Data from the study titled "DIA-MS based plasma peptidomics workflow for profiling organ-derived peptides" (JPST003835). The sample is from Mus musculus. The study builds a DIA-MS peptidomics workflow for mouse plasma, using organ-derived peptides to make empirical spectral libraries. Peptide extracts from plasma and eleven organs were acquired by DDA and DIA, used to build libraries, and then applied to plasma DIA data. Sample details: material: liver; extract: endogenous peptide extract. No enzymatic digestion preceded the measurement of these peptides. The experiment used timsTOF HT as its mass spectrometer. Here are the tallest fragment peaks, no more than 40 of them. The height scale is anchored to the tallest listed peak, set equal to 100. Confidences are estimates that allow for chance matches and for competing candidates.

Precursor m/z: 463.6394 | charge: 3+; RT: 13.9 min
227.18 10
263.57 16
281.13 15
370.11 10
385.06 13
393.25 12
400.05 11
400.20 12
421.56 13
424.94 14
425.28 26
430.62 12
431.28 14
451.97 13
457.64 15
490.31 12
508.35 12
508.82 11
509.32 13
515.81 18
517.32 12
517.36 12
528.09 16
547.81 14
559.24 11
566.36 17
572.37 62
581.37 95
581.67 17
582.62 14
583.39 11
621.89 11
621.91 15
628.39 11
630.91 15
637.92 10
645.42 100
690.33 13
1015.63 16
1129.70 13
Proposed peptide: VKEYKRIVLLK
ID confidence: 0.99
Monoisotopic mass: 1387.8915 Da | Precursor error: +3.5 ppm | Share of listed intensity explained: 42% | Bond coverage: 5 of 10 | From protein: AI607873 protein (Ifi207, B2RWU7) | Observed mass: 1387.896 Da | Stretches of unproven order: E3-V8
Labelled peaks:
- y(10) 3+, 430.62
- parent-H2O 3+, 457.64
- b(8) 2+, 508.82
- y(9)-H2O 2+, 572.37
- y(9) 2+, 581.37
- b(10) 2+, 621.89
- y(10) 2+, 645.42
- b(9), 1129.70